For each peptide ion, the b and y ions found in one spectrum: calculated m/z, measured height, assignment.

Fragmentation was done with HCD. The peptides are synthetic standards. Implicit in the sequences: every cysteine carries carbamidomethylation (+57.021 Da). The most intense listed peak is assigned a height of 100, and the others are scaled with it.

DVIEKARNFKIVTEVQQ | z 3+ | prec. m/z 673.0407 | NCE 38
147.076=100 [y1]
215.103=66 [b2]
275.135=9 [y2]
328.187=23 [b3]
457.229=7 [b4]
463.756=1 [b8(2+)]
546.308=4 [y9(2+)]
601.338=30 [b10(2+)]
656.361=8 [b6]
657.880=18 [b11(2+)]
707.414=12 [b12(2+)]
716.899=2 [y12(2+)]
757.938=5 [b13(2+)]
812.462=5 [b7]
822.459=9 [b14(2+)]
871.994=2 [b15(2+)]
926.505=4 [b8]
1073.574=10 [b9]
1091.609=9 [y9]
1201.669=10 [b10]
1314.753=3 [b11]
1413.821=2 [b12]

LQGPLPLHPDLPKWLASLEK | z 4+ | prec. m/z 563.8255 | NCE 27
147.113=4 [y1]
242.150=33 [b2]
299.171=4 [b3]
423.740=4 [y7(2+)]
428.756=2 [b8(2+)]
466.266=2 [y12(3+)]
476.271=2 [y4]
509.308=1 [b5]
511.952=2 [y13(3+)]
536.313=16 [y9(2+)]
547.309=7 [y5]
581.998=32 [y15(3+)]
591.338=1 [b11(2+)]
592.856=8 [y10(2+)]
619.693=3 [y16(3+)]
652.044=7 [y17(3+)]
660.393=7 [y6]
671.051=100 [y18(3+)]
698.895=19 [y12(2+)]
713.737=2 [y19(3+)]
767.425=8 [y13(2+)]
823.967=3 [y14(2+)]
846.472=8 [y7]
872.493=53 [y15(2+)]
929.035=6 [y16(2+)]
1071.620=2 [y9]
1396.783=3 [y12]

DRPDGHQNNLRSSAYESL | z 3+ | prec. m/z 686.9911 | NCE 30
110.071=3 [immonium H]
132.102=37 [y1]
219.134=63 [y2]
272.135=5 [b2]
403.681=8 [b7(2+)]
460.702=3 [b8(2+)]
484.215=22 [b4]
511.240=2 [y4]
517.724=5 [b9(2+)]
541.237=5 [b5]
574.266=2 [b10(2+)]
582.277=2 [y5]
652.316=5 [b11(2+)]
678.295=15 [b6]
739.348=5 [b13(2+)]
774.867=42 [b14(2+)]
856.398=55 [b15(2+)]
894.419=3 [y16(2+)]
920.920=100 [b16(2+)]
964.436=22 [b17(2+)]
1253.612=2 [y11]

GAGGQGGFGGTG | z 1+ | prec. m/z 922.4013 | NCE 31
177.087=9 [y2]
186.087=24 [b3]
234.108=15 [y3]
243.109=27 [b4]
371.167=34 [b5]
428.189=32 [b6]
438.198=62 [y5]
485.210=82 [b7]
495.220=45 [y6]
552.241=57 [y7]
632.279=100 [b8]
689.300=48 [b9]
737.321=25 [y9]
746.322=36 [b10]
794.343=46 [y10]
847.369=35 [b11]

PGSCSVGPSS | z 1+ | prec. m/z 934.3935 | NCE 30
155.081=19 [b2]
242.114=46 [b3]
290.135=41 [y3]
347.156=54 [y4]
402.144=100 [b4]
489.176=78 [b5]
588.245=98 [b6]

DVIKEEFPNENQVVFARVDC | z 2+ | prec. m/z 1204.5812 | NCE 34
179.048=4 [y1]
215.103=35 [b2]
328.187=14 [b3]
456.282=3 [b4]
549.245=6 [y4]
585.324=24 [b5]
620.282=11 [y5]
714.367=24 [b6]
767.350=24 [y6]
774.367=5 [y13(2+)]
861.435=10 [b7]
866.419=16 [y7]
965.487=10 [y8]
1008.513=2 [b17(2+)]
1040.991=13 [y17(2+)]
1093.546=7 [y9]
1097.533=4 [y18(2+)]
1115.561=4 [b19(2+)]
1207.589=16 [y10]
1336.631=7 [y11]
1450.674=9 [y12]
1547.727=100 [y13]
1694.796=23 [y14]
1823.838=15 [y15]
1952.881=12 [y16]

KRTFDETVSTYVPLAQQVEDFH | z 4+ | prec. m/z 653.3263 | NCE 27
156.077=79 [y1]
303.145=18 [y2]
418.172=13 [y3]
476.577=5 [b12(3+)]
487.222=5 [y8(2+)]
508.928=8 [b13(3+)]
547.215=26 [y4]
570.302=5 [b15(3+)]
583.296=15 [b10(2+)]
592.291=44 [y10(2+)]
646.283=38 [y5]
648.346=62 [b5]
664.828=62 [b11(2+)]
714.362=100 [b12(2+)]
774.342=20 [y6]
819.430=30 [b14(2+)]
854.949=16 [b15(2+)]
878.437=18 [b7]
902.400=13 [y7]
973.437=18 [y8]
1086.521=7 [y9]
1183.574=10 [y10]

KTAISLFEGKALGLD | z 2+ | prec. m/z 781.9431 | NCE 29
134.045=3 [y1]
230.150=32 [b2]
247.129=34 [y2]
301.187=32 [b3]
304.150=19 [y3]
414.271=100 [b4]
417.234=34 [y4]
488.271=19 [y5]
501.303=41 [b5]
538.311=15 [b10(2+)]
573.830=44 [b11(2+)]
575.311=7 [y11(2+)]
614.387=68 [b6]
616.366=42 [y6]
630.372=63 [b12(2+)]
658.882=34 [b13(2+)]
673.388=78 [y7]
715.424=66 [b14(2+)]
761.456=46 [b7]
802.430=46 [y8]
890.498=53 [b8]
947.520=24 [b9]
949.499=81 [y9]
1062.583=36 [y10]
1075.615=29 [b10]
1146.652=37 [b11]
1149.615=100 [y11]
1259.736=19 [b12]
1262.699=20 [y12]
1316.757=8 [b13]
1333.736=27 [y13]
1434.784=14 [y14]

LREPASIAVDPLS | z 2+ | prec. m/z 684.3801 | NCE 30
219.134=7 [y2]
270.192=2 [b2]
316.187=73 [y3]
384.224=6 [b7(2+)]
399.235=4 [b3]
419.743=19 [b8(2+)]
431.214=21 [y4]
469.277=6 [b9(2+)]
496.288=2 [b4]
526.790=12 [b10(2+)]
567.325=4 [b5]
575.317=11 [b11(2+)]
601.319=2 [y6]
631.859=2 [b12(2+)]
654.357=8 [b6]
767.441=19 [b7]
838.478=26 [b8]
937.547=37 [b9]
1052.573=100 [b10]
1149.626=1 [b11]

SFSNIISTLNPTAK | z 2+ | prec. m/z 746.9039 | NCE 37
147.113=7 [y1]
218.150=12 [y2]
235.108=49 [b2]
319.198=8 [y3]
322.140=11 [b3]
416.250=100 [y4]
436.183=11 [b4]
530.293=27 [y5]
549.267=17 [b5]
643.377=12 [y6]
744.425=13 [y7]
831.457=44 [y8]
944.541=37 [y9]
1057.625=4 [y10]
1171.668=2 [y11]
1258.700=3 [y12]

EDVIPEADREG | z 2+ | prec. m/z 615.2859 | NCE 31
245.077=26 [b2]
344.145=46 [b3]
361.183=4 [y3]
387.175=19 [y7(2+)]
443.717=2 [y8(2+)]
457.229=3 [b4]
547.247=6 [y5]
676.290=3 [y6]
773.342=100 [y7]
886.427=6 [y8]
985.495=1 [y9]

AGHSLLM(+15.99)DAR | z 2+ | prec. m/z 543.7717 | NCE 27
175.119=6 [y1]
246.156=97 [y2]
266.125=52 [b3]
353.157=24 [b4]
361.183=5 [y3]
466.241=17 [b5]
479.742=100 [y8(2+)]
508.253=23 [y9(2+)]
579.325=12 [b6]
621.302=29 [y5]
726.360=3 [b7]
734.387=26 [y6]
821.419=64 [y7]
841.387=29 [b8]
912.424=2 [b9]
958.477=1 [y8]